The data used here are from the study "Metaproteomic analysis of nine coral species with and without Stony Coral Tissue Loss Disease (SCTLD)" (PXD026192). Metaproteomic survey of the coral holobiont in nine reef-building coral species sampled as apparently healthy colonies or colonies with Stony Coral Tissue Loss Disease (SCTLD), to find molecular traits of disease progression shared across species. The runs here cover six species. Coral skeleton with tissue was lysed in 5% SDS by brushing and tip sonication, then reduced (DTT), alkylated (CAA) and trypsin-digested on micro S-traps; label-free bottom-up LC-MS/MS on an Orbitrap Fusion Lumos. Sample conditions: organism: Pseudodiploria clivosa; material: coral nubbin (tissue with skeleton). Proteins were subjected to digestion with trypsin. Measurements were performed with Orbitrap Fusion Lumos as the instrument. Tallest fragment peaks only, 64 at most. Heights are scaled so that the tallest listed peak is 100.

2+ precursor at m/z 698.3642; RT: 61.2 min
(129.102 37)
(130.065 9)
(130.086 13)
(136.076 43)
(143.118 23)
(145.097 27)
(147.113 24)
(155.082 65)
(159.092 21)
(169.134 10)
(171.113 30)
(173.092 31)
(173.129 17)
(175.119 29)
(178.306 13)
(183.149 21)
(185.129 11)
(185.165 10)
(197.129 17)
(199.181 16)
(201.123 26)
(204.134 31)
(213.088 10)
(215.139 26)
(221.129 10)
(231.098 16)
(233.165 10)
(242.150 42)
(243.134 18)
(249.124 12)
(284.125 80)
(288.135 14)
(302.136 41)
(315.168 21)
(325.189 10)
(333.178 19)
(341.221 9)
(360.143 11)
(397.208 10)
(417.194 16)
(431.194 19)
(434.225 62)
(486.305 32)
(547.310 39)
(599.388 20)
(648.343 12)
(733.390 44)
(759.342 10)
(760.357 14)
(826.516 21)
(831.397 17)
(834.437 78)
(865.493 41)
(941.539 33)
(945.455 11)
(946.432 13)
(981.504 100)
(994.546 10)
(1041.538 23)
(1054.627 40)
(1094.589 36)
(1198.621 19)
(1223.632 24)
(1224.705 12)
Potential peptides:
1. ATELFTWLTEGK, near certain
Modifications: none | Elemental formula: C65H98N14O20 | Mass error: +4.1 ppm | Share of listed intensity explained: 58% | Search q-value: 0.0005 | Stretches of unproven order: A1-T2
Annotated peaks:
y8	981.504
b3-18	284.125
y7	834.437
b2-18	155.082
y4	434.225
y6	733.390
b3	302.136
y5	547.310
y1-18	129.102
y9	1094.589
y2	204.134
b2	173.092
a2	145.097
LT internal	215.139
y1	147.113
y10	1223.632
imm(W)	159.092
y3-18	315.168
y3	333.178
EL internal	243.134
LT-18 internal	197.129
b7-18	831.397
TE internal	231.098
TW internal	288.135
y1-17	130.086
FT internal	249.124
FT-28 internal	221.129
b4-18	397.208
TE-18 internal	213.088